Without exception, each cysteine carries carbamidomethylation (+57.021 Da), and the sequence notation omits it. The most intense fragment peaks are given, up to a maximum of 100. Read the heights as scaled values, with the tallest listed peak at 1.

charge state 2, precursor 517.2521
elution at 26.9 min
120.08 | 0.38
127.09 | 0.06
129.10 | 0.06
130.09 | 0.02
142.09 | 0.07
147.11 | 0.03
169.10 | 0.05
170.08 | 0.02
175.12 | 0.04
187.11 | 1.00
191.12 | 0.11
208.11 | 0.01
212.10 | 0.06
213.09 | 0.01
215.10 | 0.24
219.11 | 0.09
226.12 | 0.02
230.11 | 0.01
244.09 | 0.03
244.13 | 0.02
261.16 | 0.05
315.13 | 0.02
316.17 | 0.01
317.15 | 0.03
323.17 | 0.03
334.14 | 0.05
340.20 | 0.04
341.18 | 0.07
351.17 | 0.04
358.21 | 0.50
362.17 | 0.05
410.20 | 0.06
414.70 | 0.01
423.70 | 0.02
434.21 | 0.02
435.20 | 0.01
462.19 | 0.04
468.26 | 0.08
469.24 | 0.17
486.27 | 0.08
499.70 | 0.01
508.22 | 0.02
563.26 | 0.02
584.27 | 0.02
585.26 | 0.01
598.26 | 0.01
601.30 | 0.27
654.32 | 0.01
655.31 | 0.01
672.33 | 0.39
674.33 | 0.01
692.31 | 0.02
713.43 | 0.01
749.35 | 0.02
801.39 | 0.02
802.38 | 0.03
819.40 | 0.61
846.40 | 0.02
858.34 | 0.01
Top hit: N[Deamidated]VFADQPNK
Estimated probability: 99%
Next best: -
Precursor error: +2.0 ppm | Explained intensity: 87% | Species: Homo sapiens | Measured neutral mass: 1032.490 Da | Residues the ladder does not order: N1-V2
Explained peaks: 147.11 -> y1; 261.16 -> y2; 358.21 -> y3; 486.27 -> y4; 601.30 -> y5; 672.33 -> y6; 819.40 -> y7; 410.20 -> y7^2; 215.10 -> b2; 362.17 -> b3; 129.10 -> y1-H2O; 130.09 -> y1-NH3; 244.13 -> y2-NH3; 340.20 -> y3-H2O; 341.18 -> y3-NH3; 468.26 -> y4-H2O; 469.24 -> y4-NH3; 584.27 -> y5-NH3; 654.32 -> y6-H2O; 655.31 -> y6-NH3; 801.39 -> y7-H2O; 802.38 -> y7-NH3; 187.11 -> a2; 191.12 -> int(FA-CO); 212.10 -> int(PN); 219.11 -> int(FA); 226.12 -> int(QP); 244.09 -> int(DQ); 315.13 -> int(ADQ); 334.14 -> int(FAD); 120.08 -> Imm-F

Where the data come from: The origin of the sample is Homo sapiens. The fragmentation method was HCD.